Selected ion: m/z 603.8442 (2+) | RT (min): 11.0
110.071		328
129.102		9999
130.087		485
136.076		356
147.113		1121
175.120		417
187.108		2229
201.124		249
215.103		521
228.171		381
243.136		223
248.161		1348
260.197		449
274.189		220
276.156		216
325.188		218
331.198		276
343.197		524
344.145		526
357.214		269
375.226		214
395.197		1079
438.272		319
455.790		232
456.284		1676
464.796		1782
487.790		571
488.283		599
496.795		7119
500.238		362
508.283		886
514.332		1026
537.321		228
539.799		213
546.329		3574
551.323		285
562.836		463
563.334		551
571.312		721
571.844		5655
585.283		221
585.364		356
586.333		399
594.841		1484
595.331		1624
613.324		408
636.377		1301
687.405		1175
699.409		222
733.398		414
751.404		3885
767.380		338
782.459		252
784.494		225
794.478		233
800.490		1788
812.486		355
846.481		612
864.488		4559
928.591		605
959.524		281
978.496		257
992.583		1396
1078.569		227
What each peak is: 147.11 (y1 +K), 248.16 (y2 +T), 395.20 (y3 +M(+15.99)), 508.28 (y4 +I), 636.38 (y5 +K), 751.40 (y6 +D), 864.49 (y7 +I), 992.58 (y8 +K), 496.80 (y8²⁺), 546.33 (y9²⁺ +V), 215.10 (b2 +DV), 343.20 (b3 +K), 456.28 (b4 +I), 571.31 (b5 +D), 699.41 (b6 +K), 812.49 (b7 +I), 959.52 (b8 +M(+15.99)), 129.10 (y1-H2O), 130.09 (y1-NH3), 331.20 (y3-CH4SO), 687.41 (y6-CH4SO), 733.40 (y6-H2O), 800.49 (y7-CH4SO), 846.48 (y7-H2O), 928.59 (y8-CH4SO), 464.80 (y8-CH4SO²⁺), 487.79 (y8-H2O²⁺), 488.28 (y8-NH3²⁺), 514.33 (y9-CH4SO²⁺), 537.32 (y9-H2O²⁺), 325.19 (b3-H2O), 438.27 (b4-H2O), 794.48 (b7-H2O), 187.11 (a2), 784.49 (a7), 571.84 (p-CH4SO²⁺), 594.84 (p-H2O²⁺), 595.33 (p-NH3²⁺), 228.17 (int. VK), 357.21 (int. KID)
Match: DVKIDKIM(+15.99)TK
Chance of being right: 0.99
Formula: C52H95N13O17S
Calculated monoisotopic mass: 1205.6690 Da
Error: +4.0 ppm
Matched intensity: 89%
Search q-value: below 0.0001
Observed mass: 1205.674 Da
Residues whose order the peaks leave open: none

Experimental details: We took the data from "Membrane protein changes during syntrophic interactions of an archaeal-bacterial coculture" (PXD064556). Species listed for the study: Nitratidesulfovibrio vulgaris str. Hildenborough and Methanococcus maripaludis S2. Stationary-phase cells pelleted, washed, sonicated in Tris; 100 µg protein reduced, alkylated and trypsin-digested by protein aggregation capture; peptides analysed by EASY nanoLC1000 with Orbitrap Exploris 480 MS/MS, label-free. Proteins were cut into peptides with trypsin. Precursors were fragmented using HCD; instrument: Orbitrap Exploris 480.